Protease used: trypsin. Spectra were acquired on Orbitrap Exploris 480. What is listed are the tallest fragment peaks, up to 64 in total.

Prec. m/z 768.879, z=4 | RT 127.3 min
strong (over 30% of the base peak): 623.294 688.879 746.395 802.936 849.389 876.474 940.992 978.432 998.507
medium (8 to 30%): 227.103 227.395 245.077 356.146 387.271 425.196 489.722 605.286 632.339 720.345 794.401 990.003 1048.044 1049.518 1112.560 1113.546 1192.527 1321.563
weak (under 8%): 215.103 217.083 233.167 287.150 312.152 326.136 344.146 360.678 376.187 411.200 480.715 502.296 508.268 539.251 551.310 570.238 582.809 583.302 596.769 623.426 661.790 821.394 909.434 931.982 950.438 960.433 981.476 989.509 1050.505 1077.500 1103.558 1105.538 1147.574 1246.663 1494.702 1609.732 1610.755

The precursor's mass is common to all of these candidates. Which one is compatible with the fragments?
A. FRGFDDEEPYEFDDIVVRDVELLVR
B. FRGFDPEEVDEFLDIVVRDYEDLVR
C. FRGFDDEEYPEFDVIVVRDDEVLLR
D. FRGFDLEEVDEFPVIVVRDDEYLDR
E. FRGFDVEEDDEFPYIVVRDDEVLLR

Option B: FRGFDPEEVDEFLDIVVRDYEDLVR. Count of matched b and y ions: 5 for A, 28 for B, 4 for C, 4 for D and 4 for E.

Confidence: 0.99
Ion assignments:
215.103 VD internal
217.083 DE-CO internal
227.103 PE internal
245.077 DE internal
287.150 b_2-NH3
312.152 b_5++
326.136 EVD-H2O internal
344.146 EVD internal
356.146 PEE internal
360.678 b_6++
376.187 FLD internal
387.271 y_3
425.196 b_7++
480.715 b_8-H2O++
489.722 b_8++
502.296 y_4
508.268 b_4
539.251 b_9++
570.238 PEEVD internal
582.809 y_9++
596.769 b_10++
605.286 b_5-H2O
623.294 b_5
632.339 y_10++
688.879 y_11++
720.345 b_6
746.395 y_12++
794.401 y_6
802.936 y_13++
821.394 a_7
849.389 b_7
876.474 y_14++
909.434 y_7
931.982 y_15-H2O++
940.992 y_15++
950.438 a_8
960.433 b_8-H2O
978.432 b_8
989.509 y_16-H2O++
990.003 y_16-NH3++
998.507 y_16++
1048.044 y_17++
1077.500 b_9
1103.558 y_18-H2O++
1112.560 y_18++
1147.574 y_9-NH3
1192.527 b_10
1321.563 b_11